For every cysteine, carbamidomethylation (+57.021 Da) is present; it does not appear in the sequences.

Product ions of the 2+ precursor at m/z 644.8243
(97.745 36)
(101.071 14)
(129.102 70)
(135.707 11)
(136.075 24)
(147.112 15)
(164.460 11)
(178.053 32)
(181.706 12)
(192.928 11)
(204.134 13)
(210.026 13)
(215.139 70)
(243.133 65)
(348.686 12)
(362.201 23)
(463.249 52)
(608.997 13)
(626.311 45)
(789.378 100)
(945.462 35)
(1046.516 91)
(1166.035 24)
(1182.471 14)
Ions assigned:
147.11 → y1 +K
204.13 → y2 +G
362.20 → y4 +GT
463.25 → y5 +T
626.31 → y6 +Y
789.38 → y7 +Y
945.46 → y9 +GV
1046.52 → y10 +T
243.13 → b2 +LE
129.10 → y1-18
215.14 → a2
136.08 → imm. Y
Matches:
- LETGVYYTGTGK, confident, 99%
Chemical formula: C58H89N13O20 | Monoisotopic mass: 1287.6347 Da | Matched intensity: 75% | Backbone bonds with an ion: 8 of 11 | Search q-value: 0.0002 | Protein match: GlcNAc-PI de-N-acetylase (SAMN05444388_11021, A0A1M5SIW9) | Organism: Flavobacterium johnsoniae | Precursor neutral mass: 1287.634 Da | Order not fixed by the main ion series: L1-E2, G4-V5, G9-T10

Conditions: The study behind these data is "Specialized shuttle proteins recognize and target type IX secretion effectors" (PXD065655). Sampled organism(s): Flavobacterium johnsoniae. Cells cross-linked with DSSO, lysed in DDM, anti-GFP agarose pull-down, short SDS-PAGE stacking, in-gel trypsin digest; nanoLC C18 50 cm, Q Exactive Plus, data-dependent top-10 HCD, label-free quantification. Conditions of this sample: strain: CJ1827 (streptomycin-resistant derivative of ATCC 17061); material: cell lysate; medium: Casitone Yeast Extract (CYE); extract: anti-GFP co-immunoprecipitation after DSSO cross-linking. Digestion protease: trypsin. Analysis was carried out on Q Exactive Plus. The software merged each recognised isotope cluster into one peak at charge 1.